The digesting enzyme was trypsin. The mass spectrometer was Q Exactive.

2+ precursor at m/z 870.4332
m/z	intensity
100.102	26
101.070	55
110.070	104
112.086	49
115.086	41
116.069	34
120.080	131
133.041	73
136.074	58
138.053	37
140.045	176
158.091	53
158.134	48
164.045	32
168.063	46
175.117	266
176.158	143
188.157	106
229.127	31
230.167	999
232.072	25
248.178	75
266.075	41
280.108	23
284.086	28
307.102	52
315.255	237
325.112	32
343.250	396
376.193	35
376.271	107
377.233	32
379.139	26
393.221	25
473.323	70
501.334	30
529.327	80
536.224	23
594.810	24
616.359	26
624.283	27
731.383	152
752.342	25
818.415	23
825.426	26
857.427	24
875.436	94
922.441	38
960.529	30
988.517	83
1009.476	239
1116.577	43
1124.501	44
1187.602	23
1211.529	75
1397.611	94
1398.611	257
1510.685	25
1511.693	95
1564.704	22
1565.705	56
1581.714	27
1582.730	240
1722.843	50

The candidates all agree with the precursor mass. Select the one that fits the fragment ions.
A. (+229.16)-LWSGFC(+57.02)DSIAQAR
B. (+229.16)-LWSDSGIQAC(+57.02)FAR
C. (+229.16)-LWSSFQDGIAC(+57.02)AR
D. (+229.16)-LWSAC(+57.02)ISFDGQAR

Pick B, (+229.16)-LWSDSGIQAC(+57.02)FAR.

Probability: 0.99
Marked peaks:
175.12,y1
393.22,y3
624.28,y5
752.34,y6
922.44,y8
1009.48,y9
1124.50,y10
1211.53,y11
1397.61,y12
343.25,b1
529.33,b2
616.36,b3
731.38,b4
818.42,b5
875.44,b6
988.52,b7
1116.58,b8
1187.60,b9
158.09,y1-NH3
229.13,y2-NH3
376.19,y3-NH3
536.22,y4-NH3
857.43,b6-H2O
315.26,a1
501.33,a2
960.53,a7
232.07,internal AC(+57.02)
379.14,internal AC(+57.02)F
101.07,Imm-Q
112.09,Imm-R-NH3
120.08,Imm-F
133.04,Imm-C(cam)
230.17,cleaved tag